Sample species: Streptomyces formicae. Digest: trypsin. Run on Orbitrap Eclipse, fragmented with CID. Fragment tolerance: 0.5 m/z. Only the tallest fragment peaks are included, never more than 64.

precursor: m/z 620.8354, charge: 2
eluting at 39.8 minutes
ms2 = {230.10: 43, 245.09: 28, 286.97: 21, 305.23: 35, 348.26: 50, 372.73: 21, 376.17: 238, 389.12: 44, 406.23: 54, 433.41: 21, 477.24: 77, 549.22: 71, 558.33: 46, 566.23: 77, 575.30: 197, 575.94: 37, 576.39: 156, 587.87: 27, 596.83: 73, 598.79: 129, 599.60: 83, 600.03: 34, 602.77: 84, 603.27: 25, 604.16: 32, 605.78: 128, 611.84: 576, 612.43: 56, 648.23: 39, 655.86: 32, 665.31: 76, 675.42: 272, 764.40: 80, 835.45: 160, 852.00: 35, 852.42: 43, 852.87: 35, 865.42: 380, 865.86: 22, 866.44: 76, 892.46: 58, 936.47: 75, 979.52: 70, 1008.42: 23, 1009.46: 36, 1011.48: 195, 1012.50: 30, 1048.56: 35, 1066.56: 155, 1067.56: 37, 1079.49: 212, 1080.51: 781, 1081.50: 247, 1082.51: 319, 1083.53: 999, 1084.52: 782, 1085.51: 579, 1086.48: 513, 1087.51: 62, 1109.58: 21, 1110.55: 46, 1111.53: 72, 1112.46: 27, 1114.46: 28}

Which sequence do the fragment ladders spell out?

In neutral form, the 2+ precursor at m/z 620.8354 has a mass of 1239.656 Da.

The y ions, taken from the C-terminus, build up from water plus a proton (19.018):
y(n) 406.23: +387.21 = an unresolved gap
y(n) 566.23: +160.00 = C(+57.02)
y(n) 665.31: +99.08 = V
y(n) 764.40: +99.09 = V
y(n) 865.42: +101.02 = T
From the end of the y ladder to the whole peptide (MH+): 375.24 = A with the terminal +304.21

b series (read from the N-terminus; start 1.007, a proton):
b1 376.17: +375.16 = A with the terminal +304.21
b2 477.24: +101.07 = T
b3 576.39: +99.15 = V
b4 675.42: +99.03 = V
b5 835.45: +160.03 = C(+57.02)
b6 892.46: +57.01 = G
b7 979.52: +87.06 = S
b8 1066.56: +87.04 = S
From the last b ion to the whole peptide (MH+ - H2O): 156.09 = R

The matched peptide is [+304.2071]-ATVVC[+57.0215]GSSR, calculated mass 1239.657 Da.

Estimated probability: 99%
Fragment matches: 406.23 y4+ | 566.23 y5+ | 665.31 y6+ | 764.40 y7+ | 865.42 y8+ | 376.17 b1+ | 477.24 b2+ | 576.39 b3+ | 675.42 b4+ | 835.45 b5+ | 892.46 b6+ | 979.52 b7+ | 1066.56 b8+ | 245.09 y2-NH3+ | 389.12 y4-NH3+ | 549.22 y5-NH3+ | 648.23 y6-NH3+ | 558.33 b3-H2O+ | 1048.56 b8-H2O+ | 348.26 a1+ | 611.84 parent-H2O++ | 1067.56 b8+ isotope